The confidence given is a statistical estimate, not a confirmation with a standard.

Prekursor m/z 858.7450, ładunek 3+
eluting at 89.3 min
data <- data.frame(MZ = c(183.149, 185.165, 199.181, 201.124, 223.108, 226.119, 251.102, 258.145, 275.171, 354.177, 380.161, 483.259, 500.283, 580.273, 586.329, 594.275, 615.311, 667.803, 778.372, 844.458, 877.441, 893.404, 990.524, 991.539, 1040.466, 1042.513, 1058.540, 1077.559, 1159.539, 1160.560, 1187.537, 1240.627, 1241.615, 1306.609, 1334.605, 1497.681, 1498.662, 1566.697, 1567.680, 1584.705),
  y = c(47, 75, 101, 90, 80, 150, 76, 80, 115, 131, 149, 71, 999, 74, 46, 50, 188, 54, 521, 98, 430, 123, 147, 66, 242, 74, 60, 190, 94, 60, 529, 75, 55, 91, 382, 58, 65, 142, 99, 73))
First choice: SYLEREDFFFYSLVYDPQQK - 0.99
Modifications: none; Calculated mass: 2573.2115 Da; Precursor mass error: +0.7 ppm; Matched intensity: 84%; Source protein: Metastasis-associated protein MTA1 (Mta1, Q8K4B0); Position in protein: 139-158; Measured neutral mass: 2573.213 Da; Residues the ladder does not order: S1-Y2, L3-E6, V14-Y15, P17-Q18, Q19-K20
Peak annotations:
500.283 y4
1187.537 b9
778.372 b6
877.441 y7
1334.605 b10
1040.466 b8
1077.559 y9
615.311 y5
226.119 PQ internal
990.524 y8
1566.697 b12-H2O
354.177 PQQ internal
893.404 b7
275.171 y2
1567.680 b12-NH3
1159.539 a9
1306.609 a10
201.124 SL internal
258.145 y2-NH3
223.108 a2
251.102 b2
1240.627 y10
1584.705 b12
483.259 y4-NH3
1497.681 b11
667.803 b10 2+
594.275 b9 2+

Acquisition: This sample is of Mus musculus origin. Sample conditions: material: nuclear extract; extract: GFP-trap immunoprecipitate. Proteins were proteolysed with trypsin. The fragmentation method was HCD, and the measurements were made on Q Exactive HF-X.